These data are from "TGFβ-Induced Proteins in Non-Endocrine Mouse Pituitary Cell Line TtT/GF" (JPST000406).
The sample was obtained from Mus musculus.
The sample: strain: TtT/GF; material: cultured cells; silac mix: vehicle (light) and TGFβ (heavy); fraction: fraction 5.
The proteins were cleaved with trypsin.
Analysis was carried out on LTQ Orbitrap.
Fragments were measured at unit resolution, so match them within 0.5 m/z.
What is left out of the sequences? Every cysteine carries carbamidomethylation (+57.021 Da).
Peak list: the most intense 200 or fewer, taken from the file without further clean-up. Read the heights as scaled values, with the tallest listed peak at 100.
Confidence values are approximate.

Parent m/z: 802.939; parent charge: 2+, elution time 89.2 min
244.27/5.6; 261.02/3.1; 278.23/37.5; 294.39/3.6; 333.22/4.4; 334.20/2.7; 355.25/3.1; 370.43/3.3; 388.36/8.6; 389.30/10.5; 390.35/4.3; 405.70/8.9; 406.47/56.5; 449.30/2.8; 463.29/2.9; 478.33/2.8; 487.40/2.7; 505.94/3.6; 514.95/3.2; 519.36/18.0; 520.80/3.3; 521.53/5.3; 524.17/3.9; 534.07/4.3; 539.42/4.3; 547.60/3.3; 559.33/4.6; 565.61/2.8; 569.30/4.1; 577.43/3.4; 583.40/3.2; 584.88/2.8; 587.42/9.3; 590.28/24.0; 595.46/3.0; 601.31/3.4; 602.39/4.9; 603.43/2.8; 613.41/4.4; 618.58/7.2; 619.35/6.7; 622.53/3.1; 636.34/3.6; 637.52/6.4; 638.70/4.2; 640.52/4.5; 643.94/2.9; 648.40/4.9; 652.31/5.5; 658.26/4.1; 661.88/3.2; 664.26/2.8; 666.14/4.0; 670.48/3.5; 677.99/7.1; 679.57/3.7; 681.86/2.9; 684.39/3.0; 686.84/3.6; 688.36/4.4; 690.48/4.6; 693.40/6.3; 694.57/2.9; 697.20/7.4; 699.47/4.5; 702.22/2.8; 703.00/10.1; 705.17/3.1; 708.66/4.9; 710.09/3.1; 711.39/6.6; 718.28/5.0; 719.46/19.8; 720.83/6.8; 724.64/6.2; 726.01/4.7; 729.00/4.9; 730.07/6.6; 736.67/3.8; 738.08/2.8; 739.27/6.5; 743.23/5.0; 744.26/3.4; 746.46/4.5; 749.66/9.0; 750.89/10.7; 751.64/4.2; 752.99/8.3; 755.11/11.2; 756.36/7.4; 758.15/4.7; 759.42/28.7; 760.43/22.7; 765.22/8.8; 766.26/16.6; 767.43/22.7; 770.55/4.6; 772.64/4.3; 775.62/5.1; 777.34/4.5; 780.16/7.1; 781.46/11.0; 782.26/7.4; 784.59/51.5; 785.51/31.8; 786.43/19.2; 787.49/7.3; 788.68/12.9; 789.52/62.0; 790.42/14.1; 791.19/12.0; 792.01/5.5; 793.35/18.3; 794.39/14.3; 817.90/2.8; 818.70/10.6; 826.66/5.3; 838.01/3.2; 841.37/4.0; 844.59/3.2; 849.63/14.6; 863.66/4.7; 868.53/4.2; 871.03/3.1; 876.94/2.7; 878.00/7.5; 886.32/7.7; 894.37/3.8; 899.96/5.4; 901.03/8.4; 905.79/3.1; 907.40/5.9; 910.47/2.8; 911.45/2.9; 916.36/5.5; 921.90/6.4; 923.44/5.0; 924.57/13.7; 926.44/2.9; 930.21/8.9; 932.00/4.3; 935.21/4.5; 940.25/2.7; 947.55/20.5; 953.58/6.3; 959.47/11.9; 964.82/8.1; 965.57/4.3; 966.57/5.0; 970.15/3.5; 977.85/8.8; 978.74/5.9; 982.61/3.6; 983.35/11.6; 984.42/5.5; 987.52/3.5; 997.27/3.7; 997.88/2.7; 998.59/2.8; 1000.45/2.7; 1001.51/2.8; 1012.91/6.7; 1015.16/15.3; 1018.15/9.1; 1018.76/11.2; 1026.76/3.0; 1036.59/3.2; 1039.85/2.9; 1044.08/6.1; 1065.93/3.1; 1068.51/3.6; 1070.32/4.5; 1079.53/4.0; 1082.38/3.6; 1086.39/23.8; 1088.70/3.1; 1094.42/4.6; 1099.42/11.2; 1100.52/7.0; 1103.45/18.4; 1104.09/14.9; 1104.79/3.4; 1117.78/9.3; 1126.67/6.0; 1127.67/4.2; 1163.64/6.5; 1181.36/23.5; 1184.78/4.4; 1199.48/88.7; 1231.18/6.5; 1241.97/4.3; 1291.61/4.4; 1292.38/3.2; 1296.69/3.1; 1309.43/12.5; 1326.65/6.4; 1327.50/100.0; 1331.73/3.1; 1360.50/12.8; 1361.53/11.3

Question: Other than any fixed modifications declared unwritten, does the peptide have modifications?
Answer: Yes, list a heavy SILAC label on R14.

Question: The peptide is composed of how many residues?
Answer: Residue count: 14.

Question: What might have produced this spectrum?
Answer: WSTLVAEVEALQPR(+6)
Assignment confidence: 0.95
Runners-up: none found

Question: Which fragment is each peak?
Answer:
- y2, 278.23
- y3, 406.47
- y4, 519.36
- b5-H2O, 569.30
- b5, 587.42
- y5, 590.28
- b6, 658.26
- y6, 719.46
- y8, 947.55
- y9, 1018.76
- b10-H2O, 1068.51
- b10, 1086.39
- y10, 1117.78
- b11, 1199.48
- b12, 1327.50
- y12, 1331.73

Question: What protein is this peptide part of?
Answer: Utrophin (Utrn, E9Q6R7), residues 2065 to 2078.

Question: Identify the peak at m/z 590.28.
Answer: The ion y5 gives the peak at m/z 590.28; it corresponds to the last 5 residues (ALQPR), charge 1+.

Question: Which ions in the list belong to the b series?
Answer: b5, b6, b10, b11 and b12.